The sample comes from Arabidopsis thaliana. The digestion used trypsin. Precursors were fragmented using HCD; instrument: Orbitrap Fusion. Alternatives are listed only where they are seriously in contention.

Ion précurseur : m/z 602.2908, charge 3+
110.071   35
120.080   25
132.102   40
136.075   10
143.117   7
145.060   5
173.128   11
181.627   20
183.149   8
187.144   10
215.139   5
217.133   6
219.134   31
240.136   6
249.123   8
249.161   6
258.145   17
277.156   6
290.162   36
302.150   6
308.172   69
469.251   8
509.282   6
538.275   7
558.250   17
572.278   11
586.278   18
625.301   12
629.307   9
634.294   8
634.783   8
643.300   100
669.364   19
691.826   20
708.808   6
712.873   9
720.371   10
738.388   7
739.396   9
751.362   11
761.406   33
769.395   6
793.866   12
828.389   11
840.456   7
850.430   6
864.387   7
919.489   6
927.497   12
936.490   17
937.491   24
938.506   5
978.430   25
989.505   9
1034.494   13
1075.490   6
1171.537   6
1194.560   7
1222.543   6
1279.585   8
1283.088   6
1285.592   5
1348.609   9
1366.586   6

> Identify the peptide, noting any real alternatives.
GLHPISDANEHNPFGSL (0.99)

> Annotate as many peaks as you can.
imm. H	110.07
imm. F	120.08
y1+	132.10
a2+	143.12
internal GS	145.06
y2+	219.13
y3-H2O+	258.15
b3-H2O+	290.16
internal PFG	302.15
b3+	308.17
b11++	586.28
b12-H2O++	634.29
b12-NH3++	634.78
b12++	643.30
b13++	691.83
b7+	720.37
b15++	793.87
b16-H2O++	828.39
b10+	1034.49
b12+	1285.59

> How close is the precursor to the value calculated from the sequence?
The computed m/z is 602.2919; the error is therefore -1.9 ppm.

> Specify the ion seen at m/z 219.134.
For m/z 219.134, the assignment is y2+: the last 2 residues (SL), charge 1+.

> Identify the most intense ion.
At m/z 643.300 the ion is b12++, which denotes the first 12 residues (GLHPISDANEHN), charge 2+.